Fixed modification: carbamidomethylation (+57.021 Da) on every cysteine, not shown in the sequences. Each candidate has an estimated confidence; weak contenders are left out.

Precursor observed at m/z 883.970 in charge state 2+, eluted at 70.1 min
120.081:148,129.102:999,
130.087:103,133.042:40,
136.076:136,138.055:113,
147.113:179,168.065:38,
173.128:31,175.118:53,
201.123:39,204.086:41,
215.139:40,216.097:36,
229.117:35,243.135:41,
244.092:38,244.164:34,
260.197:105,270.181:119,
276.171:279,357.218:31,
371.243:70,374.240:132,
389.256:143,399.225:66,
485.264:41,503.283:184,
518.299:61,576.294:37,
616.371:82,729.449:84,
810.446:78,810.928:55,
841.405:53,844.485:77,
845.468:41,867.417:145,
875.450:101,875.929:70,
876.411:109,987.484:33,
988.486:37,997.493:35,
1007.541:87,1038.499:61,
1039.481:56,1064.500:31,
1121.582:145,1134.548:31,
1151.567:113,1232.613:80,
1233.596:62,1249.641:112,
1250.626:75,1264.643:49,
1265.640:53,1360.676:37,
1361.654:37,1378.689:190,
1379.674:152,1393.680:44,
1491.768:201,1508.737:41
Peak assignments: 120.081 Imm-F, 129.102 y1-H2O+, 130.087 y1-NH3+, 136.076 Imm-Y, 147.113 y1+, 201.123 DL-CO internal, 215.139 LE-CO internal, 216.097 EN-CO internal, 229.117 DL internal, 243.135 LE internal, 244.092 EN internal, 260.197 y2+, 276.171 b2+, 357.218 y3-NH3+, 371.243 b3-H2O+, 374.240 y3+, 389.256 b3+, 485.264 y4-H2O+, 503.283 y4+, 518.299 b4+, 576.294 b9++, 616.371 y5+, 729.449 y6+, 810.446 y13++, 810.928 b13++, 844.485 y7+, 875.450 precursor-NH3++, 1007.541 y8+, 1038.499 b8+, 1121.582 y9+, 1134.548 b9-NH3+, 1151.567 b9+, 1232.613 y10-NH3+, 1249.641 y10+, 1264.643 b10+, 1265.640 b10+ isotope, 1360.676 y11-H2O+, 1361.654 y11-NH3+, 1378.689 y11+, 1393.680 b11+, 1491.768 y12+
Best hit: FKLEQNYDLIENLK [almost certain]
Modifications: none
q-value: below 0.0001
Protein match: Serpin peptidase inhibitor, clade D (heparin cofactor), member 1 (serpind1, A0A8C4F9N2)
Location: 402-415
Species: Dicentrarchus labrax
Observed mass: 1765.925 Da

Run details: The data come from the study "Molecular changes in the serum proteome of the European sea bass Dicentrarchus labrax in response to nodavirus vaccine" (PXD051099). Origin (species): Dicentrarchus labrax. Sample conditions: material: blood serum. Proteins were subjected to digestion with trypsin. The instrument was Orbitrap Exploris 480.